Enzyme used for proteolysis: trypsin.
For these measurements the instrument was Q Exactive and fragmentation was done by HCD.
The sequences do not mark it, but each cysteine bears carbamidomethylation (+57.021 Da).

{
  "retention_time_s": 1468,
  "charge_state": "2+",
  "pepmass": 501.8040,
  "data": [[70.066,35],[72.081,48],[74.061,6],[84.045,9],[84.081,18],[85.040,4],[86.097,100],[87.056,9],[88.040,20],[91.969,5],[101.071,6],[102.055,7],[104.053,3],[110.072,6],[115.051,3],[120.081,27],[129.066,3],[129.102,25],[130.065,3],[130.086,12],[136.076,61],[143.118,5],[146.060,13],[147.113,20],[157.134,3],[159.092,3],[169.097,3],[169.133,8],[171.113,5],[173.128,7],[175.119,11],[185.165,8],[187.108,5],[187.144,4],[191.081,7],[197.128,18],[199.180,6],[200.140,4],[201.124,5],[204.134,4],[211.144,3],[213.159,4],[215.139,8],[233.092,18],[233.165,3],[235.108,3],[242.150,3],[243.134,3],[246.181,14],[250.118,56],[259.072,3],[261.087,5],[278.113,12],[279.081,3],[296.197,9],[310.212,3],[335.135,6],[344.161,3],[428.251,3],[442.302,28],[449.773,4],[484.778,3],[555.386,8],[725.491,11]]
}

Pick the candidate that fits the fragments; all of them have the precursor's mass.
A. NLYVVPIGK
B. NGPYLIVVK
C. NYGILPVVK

The answer is C, NYGILPVVK. b and y ions with a match: 2 for A, 2 for B and 7 for C.

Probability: 0.99
Fragment ions: 70.066: Imm-P | 72.081: Imm-V | 84.081: Imm-K-NH3 | 86.097: Imm-L/I | 87.056: a1 | 129.102: y1-H2O | 130.086: y1-NH3 | 136.076: Imm-Y | 143.118: int(GI-CO) | 147.113: y1 | 169.133: int(PV-CO) | 171.113: int(GI) | 197.128: int(PV) | 211.144: int(LP) | 246.181: y2 | 250.118: a2 | 261.087: b2-NH3 | 278.113: b2 | 296.197: int(PVV) | 310.212: int(LPV) | 335.135: b3 | 442.302: y4 | 555.386: y5 | 725.491: y7